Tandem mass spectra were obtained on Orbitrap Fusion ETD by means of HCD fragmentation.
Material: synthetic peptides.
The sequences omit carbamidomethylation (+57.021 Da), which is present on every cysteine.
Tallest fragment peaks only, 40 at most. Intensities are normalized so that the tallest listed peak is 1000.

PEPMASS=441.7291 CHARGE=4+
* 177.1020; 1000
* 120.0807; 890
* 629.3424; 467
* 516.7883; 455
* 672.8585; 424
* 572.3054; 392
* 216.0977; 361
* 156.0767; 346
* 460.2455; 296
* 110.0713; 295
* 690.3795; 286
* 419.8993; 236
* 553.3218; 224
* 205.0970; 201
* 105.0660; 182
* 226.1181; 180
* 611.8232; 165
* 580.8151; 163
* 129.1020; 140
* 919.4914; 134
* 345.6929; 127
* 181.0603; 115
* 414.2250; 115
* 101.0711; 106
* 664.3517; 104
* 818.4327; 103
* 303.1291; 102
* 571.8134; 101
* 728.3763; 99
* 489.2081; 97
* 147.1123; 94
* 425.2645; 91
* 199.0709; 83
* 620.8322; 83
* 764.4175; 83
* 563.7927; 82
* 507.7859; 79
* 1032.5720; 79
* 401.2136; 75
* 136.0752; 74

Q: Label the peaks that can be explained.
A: 177.1020 is a2, 120.0807 is imm. F, 629.3424 is y10 2+, 516.7883 is y8 2+, 672.8585 is y11 2+, 572.3054 is y9-NH3 2+, 216.0977 is internal SQ, 156.0767 is y1, 460.2455 is y7 2+, 110.0713 is imm. H, 690.3795 is y5, 419.8993 is y10 3+, 553.3218 is y4, 205.0970 is b2, 226.1181 is internal PQ, 580.8151 is y9 2+, 919.4914 is y7, 345.6929 is y5 2+, 101.0711 is imm. Q, 664.3517 is y11-NH3 2+, 818.4327 is y6, 303.1291 is internal SQS, 571.8134 is y9-H2O 2+, 728.3763 is y12-NH3 2+, 489.2081 is b5-H2O, 425.2645 is y3, 620.8322 is y10-NH3 2+, 507.7859 is y8-H2O 2+, 1032.5720 is y8, 401.2136 is y6-NH3 2+

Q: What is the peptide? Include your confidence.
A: GFSQSPQLTQHQRIH (99%)

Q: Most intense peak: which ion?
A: Peak m/z 177.1020 -> a2: the first 2 residues (GF), charge 1+, minus CO.